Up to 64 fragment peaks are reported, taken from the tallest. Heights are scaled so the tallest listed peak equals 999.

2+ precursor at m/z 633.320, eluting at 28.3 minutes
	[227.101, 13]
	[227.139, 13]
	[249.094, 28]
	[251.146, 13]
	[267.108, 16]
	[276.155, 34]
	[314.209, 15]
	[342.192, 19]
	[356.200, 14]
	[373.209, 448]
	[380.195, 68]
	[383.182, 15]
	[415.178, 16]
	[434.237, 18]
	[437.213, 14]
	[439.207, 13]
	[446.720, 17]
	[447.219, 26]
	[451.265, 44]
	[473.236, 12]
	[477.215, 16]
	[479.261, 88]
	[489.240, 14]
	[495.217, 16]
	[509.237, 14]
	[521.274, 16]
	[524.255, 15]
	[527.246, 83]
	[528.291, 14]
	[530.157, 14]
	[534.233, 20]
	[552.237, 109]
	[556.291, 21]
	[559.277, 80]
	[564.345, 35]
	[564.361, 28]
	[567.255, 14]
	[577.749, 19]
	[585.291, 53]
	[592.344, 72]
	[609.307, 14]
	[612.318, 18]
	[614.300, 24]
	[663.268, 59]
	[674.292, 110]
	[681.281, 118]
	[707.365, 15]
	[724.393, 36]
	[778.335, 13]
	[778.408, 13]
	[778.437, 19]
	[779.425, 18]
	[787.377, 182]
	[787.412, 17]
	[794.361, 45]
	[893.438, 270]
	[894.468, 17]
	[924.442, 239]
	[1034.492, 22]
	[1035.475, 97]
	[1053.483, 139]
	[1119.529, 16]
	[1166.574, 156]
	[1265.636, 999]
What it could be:
1. VIEHLDADPEK - confident, 99%
Mods: none
Elemental formula: C55H88N14O20
Calculated monoisotopic mass: 1264.6299 Da
Bonds covered: 10 of 10
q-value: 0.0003
Source protein: Acyl carrier protein (acpP, B8GVP4)
Position in protein: 12-22
Peptide ends: one end was not made by the enzyme
Ions assigned: [(1265.636, "precursor"), (373.209, "y3"), (893.438, "b8"), (924.442, "y8"), (787.377, "y7"), (1166.574, "y10"), (1053.483, "y9"), (674.292, "y6"), (1035.475, "y9-H2O"), (479.261, "b4"), (527.246, "y9^2"), (559.277, "y5"), (592.344, "b5"), (380.195, "internal IEH"), (451.265, "a4"), (564.345, "a5"), (276.155, "y2"), (447.219, "b8^2"), (267.108, "internal EH"), (495.217, "internal EHLD"), (1119.529, "b10"), (314.209, "a3"), (707.365, "b6"), (437.213, "internal HLDA"), (227.101, "internal PE"), (778.408, "b7")]

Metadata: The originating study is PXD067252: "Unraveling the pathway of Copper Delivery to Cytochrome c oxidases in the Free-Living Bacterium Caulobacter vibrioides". The sample was sourced from Caulobacter vibrioides NA1000. Experimental condition: strain: NA1000; material: whole cells. The enzyme used for digestion was trypsin. Acquisition was done on timsTOF Pro.